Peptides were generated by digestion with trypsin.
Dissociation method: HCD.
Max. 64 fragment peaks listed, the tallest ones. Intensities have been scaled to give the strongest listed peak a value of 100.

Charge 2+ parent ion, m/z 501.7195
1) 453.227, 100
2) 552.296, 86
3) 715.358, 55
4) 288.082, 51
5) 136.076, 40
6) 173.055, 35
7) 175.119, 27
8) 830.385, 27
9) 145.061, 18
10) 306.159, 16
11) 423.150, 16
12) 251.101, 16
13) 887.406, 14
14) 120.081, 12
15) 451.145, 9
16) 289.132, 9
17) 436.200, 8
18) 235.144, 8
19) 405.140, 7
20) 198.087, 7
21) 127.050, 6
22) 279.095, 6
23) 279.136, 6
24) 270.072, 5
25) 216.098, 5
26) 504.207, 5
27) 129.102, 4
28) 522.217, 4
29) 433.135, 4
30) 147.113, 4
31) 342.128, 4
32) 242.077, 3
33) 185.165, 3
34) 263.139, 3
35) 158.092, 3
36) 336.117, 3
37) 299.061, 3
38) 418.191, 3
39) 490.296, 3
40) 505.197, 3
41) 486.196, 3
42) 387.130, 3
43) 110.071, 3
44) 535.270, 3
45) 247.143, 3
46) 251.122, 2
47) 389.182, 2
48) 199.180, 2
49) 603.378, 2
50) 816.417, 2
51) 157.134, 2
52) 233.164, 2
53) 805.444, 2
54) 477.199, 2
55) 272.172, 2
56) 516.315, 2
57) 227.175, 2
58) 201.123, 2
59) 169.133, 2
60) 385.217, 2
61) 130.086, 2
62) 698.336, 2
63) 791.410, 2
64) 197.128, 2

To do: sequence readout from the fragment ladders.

Precursor record: m/z 501.7195 | charge 2+ | neutral mass 1001.424 Da.

For the y series, read from the C-terminus and start from water plus a proton (19.018):
y1 175.119: +156.101 = R
y2 306.159: +131.040 = M
y3 453.227: +147.068 = F
y4 552.296: +99.069 = V
y5 715.358: +163.062 = Y
y6 830.385: +115.027 = D
y7 887.406: +57.021 = G
Subtract the last y ion from the whole peptide (MH+): 115.03 = maybe D

b series (read from the N-terminus; start 1.007, a proton):
b2 173.055: +172.048 = tentatively D + G, order unknown
b3 288.082: +115.027 = D
b4 451.145: +163.063 = Y

Result: [115.03 Da]GDYVFMR, incomplete where a mass is shown.

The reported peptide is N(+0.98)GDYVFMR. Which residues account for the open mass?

115.03: N(+0.98), 115.027 by calculation
Total: 1001.428 Da calculated, 1001.424 Da from the precursor.

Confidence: 0.99
Identified fragments: Imm-F (120.081), Imm-Y (136.076), a2 (145.061), y1-NH3 (158.092), b2 (173.055), y1 (175.119), int. YV-CO (235.144), int. VF (247.143), int. DY-CO (251.101), int. YV (263.139), b3-H2O (270.072), int. DY (279.095), b3 (288.082), y2-NH3 (289.132), y2 (306.159), int. GDY (336.117), a4 (423.150), b4-H2O (433.135), y3-NH3 (436.200), b4 (451.145), y3 (453.227), y4-NH3 (535.270), y4 (552.296), y5-NH3 (698.336), y5 (715.358), y6 (830.385), y7 (887.406)